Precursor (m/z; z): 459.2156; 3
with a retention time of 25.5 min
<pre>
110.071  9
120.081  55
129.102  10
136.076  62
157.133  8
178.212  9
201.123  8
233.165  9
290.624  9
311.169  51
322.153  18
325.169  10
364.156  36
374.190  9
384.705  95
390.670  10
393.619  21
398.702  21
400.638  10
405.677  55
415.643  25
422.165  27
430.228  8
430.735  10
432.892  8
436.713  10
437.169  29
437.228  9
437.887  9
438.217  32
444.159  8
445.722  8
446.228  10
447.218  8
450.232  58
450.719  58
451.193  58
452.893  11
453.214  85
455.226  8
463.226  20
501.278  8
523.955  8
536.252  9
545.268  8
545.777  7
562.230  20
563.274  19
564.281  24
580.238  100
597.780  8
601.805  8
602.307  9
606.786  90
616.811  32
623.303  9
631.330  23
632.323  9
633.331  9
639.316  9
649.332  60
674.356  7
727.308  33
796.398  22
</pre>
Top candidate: YSRELFEEM[Oxidation]R (prob. 99%)
Modified residues: oxidation on M9
Chemical formula: C59H90N16O20S
Precursor error: +0.8 ppm
Intensity explained: 50%
Bond coverage: 7 of 9
Residues the ladder does not order: R3-E4, M9-R10
Fragment assignments:
<pre>
110.071  9 <n/a>
120.081  55 <immonium F>
129.102  10 <n/a>
136.076  62 <immonium Y>
157.133  8 <n/a>
178.212  9 <n/a>
201.123  8 <n/a>
233.165  9 <n/a>
290.624  9 <y4++>
311.169  51 <n/a>
322.153  18 <y2+>
325.169  10 <b5++>
364.156  36 <y5++>
374.190  9 <n/a>
384.705  95 <n/a>
390.670  10 <n/a>
393.619  21 <n/a>
398.702  21 <b6++>
400.638  10 <n/a>
405.677  55 <n/a>
415.643  25 <n/a>
422.165  27 <n/a>
430.228  8 <n/a>
430.735  10 <n/a>
432.892  8 <n/a>
436.713  10 <n/a>
437.169  29 <n/a>
437.228  9 <n/a>
437.887  9 <parent-CH4SO+++>
438.217  32 <n/a>
444.159  8 <n/a>
445.722  8 <n/a>
446.228  10 <n/a>
447.218  8 <n/a>
450.232  58 <n/a>
450.719  58 <n/a>
451.193  58 <y3+>
452.893  11 <n/a>
453.214  85 <parent-H2O+++>
455.226  8 <n/a>
463.226  20 <b7++>
501.278  8 <n/a>
523.955  8 <n/a>
536.252  9 <b4+>
545.268  8 <n/a>
545.777  7 <n/a>
562.230  20 <y4-H2O+>
563.274  19 <y8++>
564.281  24 <n/a>
580.238  100 <y4+>
597.780  8 <y9-H2O++>
601.805  8 <n/a>
602.307  9 <n/a>
606.786  90 <y9++>
616.811  32 <n/a>
623.303  9 <n/a>
631.330  23 <b5-H2O+>
632.323  9 <b5-H2O+ M+1>
633.331  9 <n/a>
639.316  9 <n/a>
649.332  60 <b5+>
674.356  7 <n/a>
727.308  33 <y5+>
796.398  22 <b6+>
</pre>

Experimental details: Setup: Orbitrap Fusion ETD, HCD. These are synthetic peptides, not a digest.